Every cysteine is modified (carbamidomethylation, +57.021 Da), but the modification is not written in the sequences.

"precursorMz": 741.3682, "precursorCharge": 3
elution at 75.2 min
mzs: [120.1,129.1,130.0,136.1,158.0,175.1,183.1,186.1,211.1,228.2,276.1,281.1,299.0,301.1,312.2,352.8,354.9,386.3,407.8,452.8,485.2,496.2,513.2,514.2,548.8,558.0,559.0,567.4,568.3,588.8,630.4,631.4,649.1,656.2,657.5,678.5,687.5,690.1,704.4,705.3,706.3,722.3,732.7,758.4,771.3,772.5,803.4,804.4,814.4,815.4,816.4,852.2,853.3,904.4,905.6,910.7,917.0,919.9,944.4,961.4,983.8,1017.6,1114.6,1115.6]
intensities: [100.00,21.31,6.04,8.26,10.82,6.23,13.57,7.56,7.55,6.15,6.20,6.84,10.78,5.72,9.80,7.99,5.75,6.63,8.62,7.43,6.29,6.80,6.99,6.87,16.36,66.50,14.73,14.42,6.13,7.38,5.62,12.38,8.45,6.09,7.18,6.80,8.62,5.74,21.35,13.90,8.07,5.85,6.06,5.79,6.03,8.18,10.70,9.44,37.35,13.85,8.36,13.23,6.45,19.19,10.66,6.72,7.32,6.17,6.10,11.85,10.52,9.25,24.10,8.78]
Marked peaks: y2 +EK 276.1, y4 +YQ 567.4, y5 +H 704.4, y5 2+ 352.8, y6 +V 803.4, y7 +T 904.4, y7 2+ 452.8, y8 +L 1017.6, y9 +P 1114.6, y9 2+ 558.0, y10 2+ +F 631.4, y16 2+ 983.8, b1 +(+43.01)-N 158.0, b7 814.4, b7 2+ 407.8, b8 +F 961.4, y9-H2O 2+ 548.8, b4-H2O 496.2, b8-NH3 944.4, y1-H2O or b2 2+ 129.1, immonium F 120.1, immonium Y 136.1, y4 iso1 568.3, b7 iso1 815.4, y7 iso1 905.6, y9 iso1 1115.6
Rank 1: (+43.01)-NVKEGQDFFPLTVHYQEK
Probability correct: 85%
Modified residues: carbamylation on the N-terminus; Error: +1.1 ppm; Intensity explained: 62%; Backbone bonds with an ion: 11 of 17; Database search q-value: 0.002

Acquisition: The study's record names Rhizobium sp. Leaf68 and Sphingomonas sp. Leaf257. The proteins underwent trypsin digestion. These are HCD spectra acquired on Orbitrap Fusion. Fragment tolerance: 0.5 m/z.